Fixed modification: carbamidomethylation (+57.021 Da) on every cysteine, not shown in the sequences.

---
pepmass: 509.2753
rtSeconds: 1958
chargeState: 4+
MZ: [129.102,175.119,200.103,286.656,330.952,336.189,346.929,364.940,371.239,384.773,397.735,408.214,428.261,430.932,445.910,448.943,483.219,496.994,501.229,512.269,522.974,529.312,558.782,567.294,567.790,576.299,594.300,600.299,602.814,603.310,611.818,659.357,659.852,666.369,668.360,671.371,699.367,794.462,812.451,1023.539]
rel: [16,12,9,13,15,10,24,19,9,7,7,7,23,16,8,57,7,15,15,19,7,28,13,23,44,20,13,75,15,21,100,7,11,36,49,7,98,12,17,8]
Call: AGDKEVVIAQNDKHTGPVR (99%)
Modified residues: none
Molecular formula: C86H144N28O29
Calculated mass: 2033.0654 Da
From protein: Protein transport protein Sec31A (SEC31A, O94979)
Protein positions: 108-126
Taxon: Homo sapiens
Observed mass: 2033.072 Da
Residues whose order the peaks leave open: A1-E5, N11-D12, P17-V18
Fragment matches:
- 611.818: y11++
- 699.367: b7+
- 600.299: b6+
- 668.360: y12++
- 567.790: y10-NH3++
- 666.369: y6+
- 529.312: y5+
- 428.261: y4+
- 567.294: y10-H2O++
- 603.310: y11-NH3++
- 576.299: y10++
- 512.269: y9++
- 812.451: b8+
- 501.229: b5+
- 602.814: y11-H2O++
- 175.119: y1+
- 794.462: y7+
- 659.852: y12-NH3++
- 200.103: AQ internal
- 371.239: y3+
- 1023.539: y9+
- 445.910: y12+++
- 408.214: y11+++
- 659.357: y12-H2O++
- 483.219: b5-H2O+
- 671.371: a7+
- 397.735: y7++

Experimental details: The sample derives from Homo sapiens. Note that fragmentation was by HCD.